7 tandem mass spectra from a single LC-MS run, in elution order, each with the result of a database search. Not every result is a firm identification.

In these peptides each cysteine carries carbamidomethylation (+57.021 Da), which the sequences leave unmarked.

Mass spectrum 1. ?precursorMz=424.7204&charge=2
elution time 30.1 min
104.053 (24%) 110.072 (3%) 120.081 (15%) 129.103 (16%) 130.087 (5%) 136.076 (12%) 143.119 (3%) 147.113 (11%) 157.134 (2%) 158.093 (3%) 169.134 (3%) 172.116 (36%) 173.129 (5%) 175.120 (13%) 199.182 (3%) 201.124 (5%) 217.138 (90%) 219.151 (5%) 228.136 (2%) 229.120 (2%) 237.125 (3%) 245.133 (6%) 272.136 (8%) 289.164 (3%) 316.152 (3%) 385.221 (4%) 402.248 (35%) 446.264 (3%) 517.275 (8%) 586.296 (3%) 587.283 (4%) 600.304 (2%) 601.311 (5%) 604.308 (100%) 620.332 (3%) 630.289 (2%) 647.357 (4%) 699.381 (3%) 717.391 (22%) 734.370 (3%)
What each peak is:
175.120  y1+
289.164  y2+
402.248  y3+
517.275  y4+
604.308  y5+
717.391  y6+
245.133  b2+
158.093  y1-NH3+
272.136  y2-NH3+
385.221  y3-NH3+
586.296  y5-H2O+
587.283  y5-NH3+
699.381  y6-H2O+
217.138  a2+
173.129  IS-CO internal
201.124  IS internal
228.136  IN internal
229.120  DI internal
316.152  ISD internal
104.053  imm M
Putative IDs:
1. MISDINR (fairly confident, 95%)
Cleavages seen: 6 of 6

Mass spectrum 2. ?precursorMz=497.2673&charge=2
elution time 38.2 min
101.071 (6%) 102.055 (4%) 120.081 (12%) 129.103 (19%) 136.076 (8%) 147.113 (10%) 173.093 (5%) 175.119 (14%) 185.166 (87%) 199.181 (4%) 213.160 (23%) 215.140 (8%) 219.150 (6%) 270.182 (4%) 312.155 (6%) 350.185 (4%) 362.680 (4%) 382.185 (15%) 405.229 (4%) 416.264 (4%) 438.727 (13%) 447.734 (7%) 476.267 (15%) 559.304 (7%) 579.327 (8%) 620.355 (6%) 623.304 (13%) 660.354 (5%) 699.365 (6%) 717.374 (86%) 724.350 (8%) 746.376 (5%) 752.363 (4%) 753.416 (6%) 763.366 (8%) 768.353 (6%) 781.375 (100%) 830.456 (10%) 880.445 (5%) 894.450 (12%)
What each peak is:
175.119  y1+
405.229  y3+
476.267  y4+
623.304  y5+
312.155  y5++
724.350  y6+
362.680  y6++
781.375  y7+
894.450  y8+
447.734  y8++
213.160  b2+
270.182  b3+
559.304  y5-CH4SO+
660.354  y6-CH4SO+
717.374  y7-CH4SO+
763.366  y7-H2O+
382.185  y7-H2O++
830.456  y8-CH4SO+
438.727  y8-H2O++
185.166  a2+
Putative IDs:
1. VLGTM[Oxidation]AMVR (confident, 99%)
Cleavages seen: 7 of 8

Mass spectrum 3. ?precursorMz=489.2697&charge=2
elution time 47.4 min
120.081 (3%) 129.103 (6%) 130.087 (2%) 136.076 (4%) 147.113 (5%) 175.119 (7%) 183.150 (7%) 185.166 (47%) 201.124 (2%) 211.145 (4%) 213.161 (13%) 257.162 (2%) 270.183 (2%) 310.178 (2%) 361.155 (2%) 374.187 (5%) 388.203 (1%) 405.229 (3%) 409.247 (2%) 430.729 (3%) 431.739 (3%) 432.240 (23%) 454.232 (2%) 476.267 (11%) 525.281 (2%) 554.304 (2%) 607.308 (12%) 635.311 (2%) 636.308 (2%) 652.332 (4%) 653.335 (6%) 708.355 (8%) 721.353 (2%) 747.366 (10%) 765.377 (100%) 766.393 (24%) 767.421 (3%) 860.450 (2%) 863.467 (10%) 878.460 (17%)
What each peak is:
175.119  y1+
405.229  y3+
476.267  y4+
607.308  y5+
708.355  y6+
765.377  y7+
878.460  y8+
213.161  b2+
270.183  b3+
257.162  y2-NH3+
388.203  y3-NH3+
747.366  y7-H2O+
374.187  y7-H2O++
860.450  y8-H2O+
430.729  y8-H2O++
185.166  a2+
361.155  GTMA internal
Putative IDs:
1. VLGTMAMVR (confident, 99%)
Cleavages seen: 7 of 8

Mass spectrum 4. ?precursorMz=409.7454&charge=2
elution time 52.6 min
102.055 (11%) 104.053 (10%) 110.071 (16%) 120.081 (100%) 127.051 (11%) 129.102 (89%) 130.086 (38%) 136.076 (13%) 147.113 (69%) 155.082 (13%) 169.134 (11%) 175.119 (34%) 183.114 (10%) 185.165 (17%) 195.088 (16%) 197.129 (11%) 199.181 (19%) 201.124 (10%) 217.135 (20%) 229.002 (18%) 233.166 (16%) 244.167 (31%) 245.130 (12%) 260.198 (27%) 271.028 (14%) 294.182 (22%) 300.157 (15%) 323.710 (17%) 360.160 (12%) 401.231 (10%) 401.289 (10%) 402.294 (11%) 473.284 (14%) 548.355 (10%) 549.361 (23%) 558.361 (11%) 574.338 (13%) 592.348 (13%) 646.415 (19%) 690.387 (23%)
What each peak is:
147.113  y1+
260.198  y2+
690.387  y6+
129.102  y1-H2O+
130.086  y1-NH3+
183.114  b2-NH3+
401.231  parent-NH3++
300.157  ALD internal
360.160  LDM internal
104.053  imm M
Putative IDs:
1. KALDMIK (fairly confident, 90%)
Cleavages seen: 3 of 6

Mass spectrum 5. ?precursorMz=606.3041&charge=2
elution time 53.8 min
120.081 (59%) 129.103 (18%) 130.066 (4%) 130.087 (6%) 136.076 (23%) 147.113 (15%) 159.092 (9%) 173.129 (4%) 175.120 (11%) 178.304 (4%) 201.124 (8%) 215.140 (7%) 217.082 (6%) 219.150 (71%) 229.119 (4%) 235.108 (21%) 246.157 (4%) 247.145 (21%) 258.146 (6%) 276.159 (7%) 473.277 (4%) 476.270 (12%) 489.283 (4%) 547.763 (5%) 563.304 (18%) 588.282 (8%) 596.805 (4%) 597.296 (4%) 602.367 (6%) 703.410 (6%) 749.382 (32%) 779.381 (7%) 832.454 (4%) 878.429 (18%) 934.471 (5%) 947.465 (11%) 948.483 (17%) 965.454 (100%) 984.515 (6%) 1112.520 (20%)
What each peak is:
147.113  y1+
276.159  y2+
476.270  y4+
563.304  y5+
749.382  y6+
878.429  y7+
965.454  y8+
1112.520  y9+
247.145  b2+
129.103  y1-H2O+
130.087  y1-NH3+
258.146  y2-H2O+
947.465  y8-H2O+
547.763  y9-H2O++
219.150  a2+
597.296  parent-H2O++
173.129  SL-CO internal
201.124  SL internal
217.082  SE internal
235.108  FS internal
120.081  imm F
159.092  imm W
Putative IDs:
1. VFSEWSSLEK (confident, 99%)
Cleavages seen: 8 of 9

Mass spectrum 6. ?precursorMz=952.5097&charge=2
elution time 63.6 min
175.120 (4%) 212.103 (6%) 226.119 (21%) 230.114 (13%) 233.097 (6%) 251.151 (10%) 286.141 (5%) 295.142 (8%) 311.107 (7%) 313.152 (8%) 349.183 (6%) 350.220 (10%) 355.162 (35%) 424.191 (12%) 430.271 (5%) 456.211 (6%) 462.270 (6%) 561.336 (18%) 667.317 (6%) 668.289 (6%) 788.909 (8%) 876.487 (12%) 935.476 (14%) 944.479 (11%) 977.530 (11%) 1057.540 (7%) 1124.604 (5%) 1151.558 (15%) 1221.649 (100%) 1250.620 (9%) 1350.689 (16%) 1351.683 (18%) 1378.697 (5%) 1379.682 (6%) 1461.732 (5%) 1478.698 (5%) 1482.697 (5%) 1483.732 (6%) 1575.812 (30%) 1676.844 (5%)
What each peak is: nothing assigned
Putative IDs: unassigned

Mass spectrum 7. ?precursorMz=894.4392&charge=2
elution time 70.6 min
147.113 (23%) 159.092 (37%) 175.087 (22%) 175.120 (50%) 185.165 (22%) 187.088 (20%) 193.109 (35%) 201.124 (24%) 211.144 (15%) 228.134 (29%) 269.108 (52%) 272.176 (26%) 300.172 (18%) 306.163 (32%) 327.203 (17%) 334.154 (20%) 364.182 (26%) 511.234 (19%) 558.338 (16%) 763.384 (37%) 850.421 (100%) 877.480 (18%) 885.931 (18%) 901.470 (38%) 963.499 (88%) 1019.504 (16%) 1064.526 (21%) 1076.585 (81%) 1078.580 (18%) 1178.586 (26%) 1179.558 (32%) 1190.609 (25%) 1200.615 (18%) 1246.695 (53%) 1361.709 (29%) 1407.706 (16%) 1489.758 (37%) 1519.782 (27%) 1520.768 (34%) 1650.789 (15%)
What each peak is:
175.120  y1+
558.338  y5+
901.470  y8+
1064.526  y9+
1178.586  y10+
1519.782  y13+
1650.789  y14+
269.108  b2+
511.234  b4+
364.182  b3-H2O+
885.931  parent-NH3++
Putative IDs:
1. HMLEVNYPMDNGIVR (confident, 99%)
Cleavages seen: 8 of 14

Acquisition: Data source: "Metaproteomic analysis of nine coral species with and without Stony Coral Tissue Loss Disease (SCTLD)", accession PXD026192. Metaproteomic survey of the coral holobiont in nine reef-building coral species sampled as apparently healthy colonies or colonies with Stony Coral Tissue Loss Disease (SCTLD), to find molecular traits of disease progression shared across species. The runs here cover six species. Recorded for this sample: organism: Diploria labyrinthiformis; material: coral nubbin (tissue with skeleton). Proteolytic enzyme: trypsin. The instrument was Orbitrap Fusion Lumos.